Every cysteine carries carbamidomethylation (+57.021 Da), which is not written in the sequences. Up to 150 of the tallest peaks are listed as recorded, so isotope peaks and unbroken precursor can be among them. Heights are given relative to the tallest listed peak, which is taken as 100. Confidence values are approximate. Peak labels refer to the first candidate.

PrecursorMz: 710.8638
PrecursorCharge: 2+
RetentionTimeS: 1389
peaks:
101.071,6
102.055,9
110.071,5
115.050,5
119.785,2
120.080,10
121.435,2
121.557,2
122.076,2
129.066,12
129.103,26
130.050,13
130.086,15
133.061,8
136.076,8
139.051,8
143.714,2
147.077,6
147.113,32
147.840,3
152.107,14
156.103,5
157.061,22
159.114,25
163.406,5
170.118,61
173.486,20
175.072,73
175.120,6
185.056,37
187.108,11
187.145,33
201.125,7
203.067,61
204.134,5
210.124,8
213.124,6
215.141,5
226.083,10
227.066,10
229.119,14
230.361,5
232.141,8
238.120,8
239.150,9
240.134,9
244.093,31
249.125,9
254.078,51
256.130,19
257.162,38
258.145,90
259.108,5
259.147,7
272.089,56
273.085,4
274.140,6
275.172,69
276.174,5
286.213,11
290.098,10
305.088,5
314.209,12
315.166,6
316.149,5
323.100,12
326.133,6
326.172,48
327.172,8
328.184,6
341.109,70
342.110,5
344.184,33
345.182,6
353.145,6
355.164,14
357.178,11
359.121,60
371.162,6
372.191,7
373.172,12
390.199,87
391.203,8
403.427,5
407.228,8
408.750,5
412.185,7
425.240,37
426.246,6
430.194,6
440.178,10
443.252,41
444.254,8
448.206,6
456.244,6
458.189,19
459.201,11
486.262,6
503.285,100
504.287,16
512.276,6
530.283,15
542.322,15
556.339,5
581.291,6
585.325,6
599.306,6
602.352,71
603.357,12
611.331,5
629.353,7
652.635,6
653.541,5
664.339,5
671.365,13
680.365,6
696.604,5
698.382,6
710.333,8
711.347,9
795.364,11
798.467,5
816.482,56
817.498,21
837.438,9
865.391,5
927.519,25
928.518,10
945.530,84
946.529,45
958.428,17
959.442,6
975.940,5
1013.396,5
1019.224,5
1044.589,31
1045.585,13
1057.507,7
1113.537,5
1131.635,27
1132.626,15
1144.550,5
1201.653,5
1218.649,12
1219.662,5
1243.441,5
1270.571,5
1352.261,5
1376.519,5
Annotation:
101.07: Imm-Q
102.06: Imm-E
129.10: y1-H2O+
130.09: y1-NH3+
147.11: y1+
159.11: SV-CO internal
175.07: a2+
185.06: b2-H2O+
187.11: SV internal
201.13: VE-CO internal
203.07: b2+
229.12: VE internal
244.09: DQ internal
256.13: SSV-H2O internal
257.16: y2-H2O+
258.15: y2-NH3+
259.15: y2-NH3+ iso1
272.09: b3-H2O+
274.14: SSV internal
275.17: y2+
276.17: y2+ iso1
286.21: K[hydroxyisobutyryl]V-CO internal
290.10: b3+
314.21: K[hydroxyisobutyryl]V internal
316.15: SVE internal
326.17: EK[hydroxyisobutyryl]-H2O internal
327.17: EK[hydroxyisobutyryl]-H2O internal iso1
344.18: EK[hydroxyisobutyryl] internal
357.18: LDQ internal
359.12: b4-H2O+
372.19: y3-H2O+
373.17: y3-NH3+
390.20: y3+
391.20: y3+ iso1
408.75: y6++
425.24: VEK[hydroxyisobutyryl]-H2O internal
426.25: VEK[hydroxyisobutyryl]-H2O internal iso1
443.25: VEK[hydroxyisobutyryl] internal
444.25: VEK[hydroxyisobutyryl] internal iso1
456.24: VLDQ internal
458.19: b5-H2O+
486.26: y4-NH3+
503.29: y4+
504.29: y4+ iso1
530.28: SVEK[hydroxyisobutyryl] internal
542.32: VEK[hydroxyisobutyryl]V internal
556.34: EK[hydroxyisobutyryl]VL internal
585.33: y5-NH3+
602.35: y5+
603.36: y5+ iso1
798.47: y6-H2O+
816.48: y6+
927.52: y7-H2O+
928.52: y7-H2O+ iso1
945.53: y7+
946.53: y7+ iso1
1044.59: y8+
1045.59: y8+ iso1
1131.64: y9+
1201.65: y10-NH3+
1218.65: y10+
1219.66: y10+ iso1
Call: DSSSVEK[hydroxyisobutyryl]VLDQK (0.90)
PTMs: hydroxyisobutyrylation on K7; Chemical formula: C59H101N15O25; Precursor error: +2.6 ppm; Cleavages seen: 10 of 11; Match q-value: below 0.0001; Organism: Mus musculus; Measured neutral mass: 1419.713 Da; Residues the ladder does not order: D1-S2

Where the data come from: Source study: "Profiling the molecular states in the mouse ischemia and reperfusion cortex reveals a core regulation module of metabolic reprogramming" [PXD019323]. The sample is from Mus musculus. Brain tissue lysed in 8 M urea, reduced, alkylated, trypsin digested; lactylpeptides enriched with pan anti-lactyllysine antibody beads; nanoLC (EASY-nLC 1000, 15 cm C18) on Q Exactive Plus, DDA top 12. The proteins underwent trypsin digestion. The spectra come from Q Exactive Plus, and fragmentation was by HCD.